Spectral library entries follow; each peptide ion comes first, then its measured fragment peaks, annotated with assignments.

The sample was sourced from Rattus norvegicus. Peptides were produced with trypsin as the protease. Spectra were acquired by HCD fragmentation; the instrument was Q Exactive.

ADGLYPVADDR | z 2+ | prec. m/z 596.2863
141.065 2
143.118 4 int(GL-28)
147.112 2
158.092 2 y1-17
159.076 2 a2
159.091 4
169.133 4 int(PV-28)
171.112 2 int(GL)
173.092 2
175.119 20 y1
185.164 2
187.071 8 b2
197.128 4 int(PV)
199.071 2
200.103 3
201.123 2
215.139 2
216.100 2 a3
221.127 2
231.149 1
233.129 2 int(YP-28)
239.094 2
240.134 3
244.092 28 b3
255.133 1
258.145 2
261.124 2 int(YP)
262.119 2
268.129 1
268.165 2 int(PVA)
273.119 1 y2-17
275.175 2
276.170 2
279.145 6
285.008 3
286.139 8 int(DGL)
287.006 3
290.145 27 y2
299.061 2
299.102 2
299.171 2
303.169 2
311.170 15
316.129 2
320.160 3
329.181 22 a4
334.175 2 int(GLY)
336.668 8 y6^2+
339.165 3 b4-18
341.217 3
350.136 2
355.068 4
356.070 4
357.067 6
357.176 7 b4
362.134 7
369.071 5
383.192 3 int(PVAD)
405.173 2 y3
407.156 2
418.199 5 y7^2+
423.238 3
429.212 3
438.270 3
447.223 3
449.202 2 int(DGLY)
459.182 2 y4-17
460.284 2
472.208 2
475.214 4
476.210 8 y4
492.245 6
498.220 1 int(PVADD)
533.761 2
547.761 2
575.273 7 y5
605.294 2
612.295 2
620.266 1
633.349 2
642.321 2
654.317 2 y6-18
655.306 4 y6-17
661.367 3
672.329 100 y6
703.370 4
755.409 7
774.446 2
796.412 9
802.438 5
817.385 2 y7-18
818.373 1 y7-17
835.392 39 y7
925.453 3
948.467 2 y8
949.505 12
977.447 2
1005.498 5 y9
1062.595 5
1140.466 2
Certainty: firm, 99%

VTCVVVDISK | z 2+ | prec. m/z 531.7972
147.113 14 y1
155.117 6
158.092 2
169.291 3
171.149 17 int(VV-28)
173.128 90 a2
175.090 20 int(CV-28)
175.119 13
177.069 8 int(TC-28)
183.112 48 b2-18
185.165 6
187.054 7 int(TC-18)
199.144 13 int(VV)
201.123 53 b2
203.085 8 int(CV)
205.064 12 int(TC)
215.102 4 int(VD)
216.134 6 y2-18
233.129 3
234.145 38 y2
242.881 3
257.130 4
261.123 3
270.145 6
284.619 3
286.121 38 b3-18
302.153 40 int(CVV)
304.131 21 b3
305.859 3
311.302 3
313.645 4
314.171 40 int(VVD)
328.189 3 int(VDI)
331.198 7
332.129 4
347.229 36 y3
375.207 7 a4
403.201 21 b4
413.182 4
413.236 6 int(VVVD)
462.256 42 y4
516.244 26
518.225 5
523.226 6
536.318 5
545.251 4
561.323 60 y5
617.293 6
626.289 4
629.327 5
633.368 21
660.394 77 y6
667.326 4
740.722 4
759.461 31 y7
764.360 4
792.910 3
807.417 13
862.328 3
862.469 100 y8
908.420 5
963.514 47 y9
Certainty: firm, 99%

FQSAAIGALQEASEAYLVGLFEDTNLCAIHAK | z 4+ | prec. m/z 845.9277
159.076 9 int(SA)
159.091 16
165.102 27
199.070 10 int(SE-18)
201.087 7 int(EA)
201.123 7 y2-17
207.112 8 int(AY-28)
209.102 14 int(HA)
217.081 13 int(SE)
218.150 11 y2
230.113 21 int(SAA)
233.165 7
235.107 15 int(AY)
241.081 9
242.149 30 int(LQ)
249.159 11 int(YL-28)
258.108 28 int(QE)
270.106 10 int(EAS-18)
270.180 15 int(LVG)
276.133 46 b2
277.154 9 int(YL)
288.118 25 int(EAS)
313.186 8 int(ALQ)
325.186 9
329.147 10 int(QEA)
341.144 13
343.197 11 int(SAAI)
345.153 10 b3-18
348.192 16 int(AYL)
355.207 55 y3
358.172 9 int(QSAA)
359.158 8 int(ASEA)
363.164 14 b3
364.149 8 int(EAY)
371.191 9 int(LQE)
373.694 7
399.155 7
416.190 8 b4-18
430.237 9
433.173 8
451.180 10 int(SEAY)
453.246 14
454.236 12
468.295 14 y4
470.193 8
471.254 16
477.240 10
487.229 9 b5-18
499.250 12
505.239 26 b5
522.217 8
539.331 15 y5
546.256 10
558.786 12
562.262 11
564.265 10
582.289 9
600.311 14 b6-18
601.302 9 b6-17
612.326 7
618.325 28 b6
633.310 13
635.309 8
642.337 30 y6
658.320 7 b7-17
663.326 7
675.348 18 b7
681.329 10 y12^2+
721.348 8
728.371 23 b8-18
746.383 54 b8
755.423 20 y7
766.381 11 y14^2+
766.882 13 y14^2+ isotope
815.916 14 y15^2+
841.454 9 b9-18
842.438 9 b9-17
859.476 13 b9
869.467 18 y8
871.447 8
872.954 8
953.985 7 y17^2+
954.488 10 y17^2+ isotope
970.511 34 y9
1068.523 10 y10-17
1085.537 41 y10
1098.041 8
1196.567 9 y11-18
1197.566 17
1214.581 50 y11
1314.617 8
1344.640 8 y12-17
1361.650 80 y12
1474.730 18 b15
1514.743 7 y14-17
1515.751 11 y14-17 isotope
1531.754 100 y14
1630.821 39 y15
1743.926 12 y16
1744.908 15
Certainty: firm, 99%